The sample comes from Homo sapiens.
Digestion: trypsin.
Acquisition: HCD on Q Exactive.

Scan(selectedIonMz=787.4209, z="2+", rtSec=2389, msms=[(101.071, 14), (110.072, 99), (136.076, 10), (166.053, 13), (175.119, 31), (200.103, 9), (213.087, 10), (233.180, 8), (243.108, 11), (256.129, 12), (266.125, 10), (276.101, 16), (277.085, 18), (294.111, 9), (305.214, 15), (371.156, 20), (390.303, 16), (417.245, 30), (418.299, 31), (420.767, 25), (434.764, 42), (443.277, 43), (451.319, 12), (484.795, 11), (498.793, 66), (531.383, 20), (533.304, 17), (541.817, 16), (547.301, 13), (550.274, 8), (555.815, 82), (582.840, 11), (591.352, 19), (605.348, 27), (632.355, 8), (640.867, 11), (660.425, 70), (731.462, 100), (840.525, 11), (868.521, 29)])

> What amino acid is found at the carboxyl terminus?
M, that is, methionine.

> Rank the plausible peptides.
[TMTpro]-ILEAHQNVAQM[Oxidation]
Confidence in the match: 99%
Alternative assignments: -

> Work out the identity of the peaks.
{"b4": 731.462, "imm(H)": 110.072, "b7^2+": 555.815, "b3": 660.425, "b6^2+": 498.793, "b5^2+": 434.764, "b1": 418.299, "b5": 868.521, "b8^2+": 605.348, "b2": 531.383, "y2-NH3": 277.085, "y2-H2O": 276.101, "a1": 390.303, "cleaved tag": 305.214, "imm(Q)": 101.071, "b7-NH3^2+": 547.301, "y1": 166.053, "int. QN": 243.108, "a5": 840.525, "b9^2+": 640.867, "int. HQ": 266.125, "int. AQ": 200.103, "y2": 294.111, "b9-NH3^2+": 632.355}